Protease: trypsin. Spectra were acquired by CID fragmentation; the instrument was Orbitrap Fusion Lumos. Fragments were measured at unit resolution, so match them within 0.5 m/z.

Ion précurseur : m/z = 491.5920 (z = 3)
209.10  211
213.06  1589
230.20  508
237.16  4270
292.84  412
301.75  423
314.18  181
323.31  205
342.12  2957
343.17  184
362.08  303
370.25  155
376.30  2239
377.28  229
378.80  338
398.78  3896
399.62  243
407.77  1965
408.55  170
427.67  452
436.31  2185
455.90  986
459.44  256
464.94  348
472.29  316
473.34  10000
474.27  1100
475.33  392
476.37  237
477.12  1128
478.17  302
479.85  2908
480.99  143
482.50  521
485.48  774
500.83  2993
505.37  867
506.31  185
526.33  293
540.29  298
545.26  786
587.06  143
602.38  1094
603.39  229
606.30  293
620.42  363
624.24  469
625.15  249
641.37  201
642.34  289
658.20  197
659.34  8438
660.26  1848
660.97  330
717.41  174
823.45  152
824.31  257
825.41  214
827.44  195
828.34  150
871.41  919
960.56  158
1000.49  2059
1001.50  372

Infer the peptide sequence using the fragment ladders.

The precursor sits at m/z 491.5920 with charge 3+, so the neutral mass is 1471.754 Da.

Stepping through the y ions from the C-terminus, beginning from water plus a proton (19.018):
y1 376.30: +357.28 = K(+229.16)
y2 473.34: +97.04 = P
y3 602.38: +129.04 = E
y4 717.41: +115.03 = D
Taking the last y ion from MH+ leaves 755.35 = an unread stretch

b-ion series, N-terminus onward, starting at 1.007 (a proton):
b? 545.26: +544.25 = a gap (could be E + W, after taking off the terminal +229.16, in either order)
b? 659.34: +114.08 = N
b? 871.41: +212.07 = a gap (could be D + P, or L/I + V, in either order)
b? 1000.49: +129.08 = E
Step from the final b ion to the whole peptide (MH+ - H2O): 454.26 = a gap (could be K(+229.16) + P, in either order)

Between the cleavages of b 659.34 and y 717.41, by the precursor mass: 97.02 = P

That gives [544.25 Da]NPDEPK(+229.16); these steps do not settle the rest.

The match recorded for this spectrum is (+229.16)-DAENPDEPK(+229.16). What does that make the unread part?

The gap of 544.25 is (+229.16)-DAE, calculated 544.270.
Total: 1471.756 Da calculated, 1471.754 Da from the precursor.

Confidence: 0.99
Peak annotations: 376.30 y(1), 473.34 y(2), 237.16 y(2)++, 602.38 y(3), 301.75 y(3)++, 717.41 y(4), 407.77 y(5)++, 464.94 y(6)++, 545.26 b(3), 659.34 b(4), 378.80 b(5)++, 871.41 b(6), 436.31 b(6)++, 1000.49 b(7), 500.83 b(7)++, 398.78 y(5)-H2O++, 455.90 y(6)-H2O++, 641.37 b(4)-H2O, 642.34 b(4)-NH3, 540.29 b(8)-H2O++, 377.28 y(1) 13C, 474.27 y(2) 13C, 603.39 y(3) 13C, 660.26 b(4) 13C, 1001.50 b(7) 13C